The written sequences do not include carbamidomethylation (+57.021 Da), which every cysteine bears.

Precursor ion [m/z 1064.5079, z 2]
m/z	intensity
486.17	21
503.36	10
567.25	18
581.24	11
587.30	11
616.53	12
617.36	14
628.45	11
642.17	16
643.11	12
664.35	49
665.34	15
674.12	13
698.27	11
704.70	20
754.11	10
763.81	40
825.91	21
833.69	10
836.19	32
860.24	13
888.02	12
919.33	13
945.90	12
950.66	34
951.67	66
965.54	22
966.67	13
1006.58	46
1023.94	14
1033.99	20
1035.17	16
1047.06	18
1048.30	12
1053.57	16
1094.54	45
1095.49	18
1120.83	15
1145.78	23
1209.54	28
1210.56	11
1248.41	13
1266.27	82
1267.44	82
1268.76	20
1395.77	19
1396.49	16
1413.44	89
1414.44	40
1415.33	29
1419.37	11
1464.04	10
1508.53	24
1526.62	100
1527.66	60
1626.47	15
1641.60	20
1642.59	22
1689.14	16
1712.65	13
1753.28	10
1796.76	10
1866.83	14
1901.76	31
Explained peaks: 664.35 y(5), 836.19 y(7), 965.54 y(8), 1094.54 y(9), 1209.54 y(10), 1266.27 y(11), 1413.44 y(12), 1526.62 y(13), 763.81 y(13)++, 1641.60 y(14), 1712.65 y(15), 950.66 y(17)++, 919.33 b(9), 1248.41 y(11)-H2O, 1396.49 y(12)-NH3, 1508.53 y(13)-H2O, 1796.76 y(16)-NH3, 698.27 b(7)-NH3, 665.34 y(5) isotope, 966.67 y(8) isotope, 1095.49 y(9) isotope, 1210.56 y(10) isotope, 1267.44 y(11) isotope, 1414.44 y(12) isotope, 1527.66 y(13) isotope, 1642.59 y(14) isotope
Putative peptide: VQSTADIFGDEEGDLFKEK
Confidence: high
Mods: none; Calculated mass: 2127.0008 Da; Precursor mass error: +0.2 ppm; Backbone bonds with an ion: 11 of 18; Observed mass: 2127.001 Da

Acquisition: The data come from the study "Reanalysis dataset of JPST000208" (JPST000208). The biological material was derived from Homo sapiens. Recorded for this sample: material: cultured cells; health: colorectal cancer; mixed cell lines: SW480 (non-metastatic) and SW620 (metastatic). The enzyme used for digestion was trypsin. Run on LTQ Orbitrap Velos. Expect fragment mass errors of up to 0.5 m/z.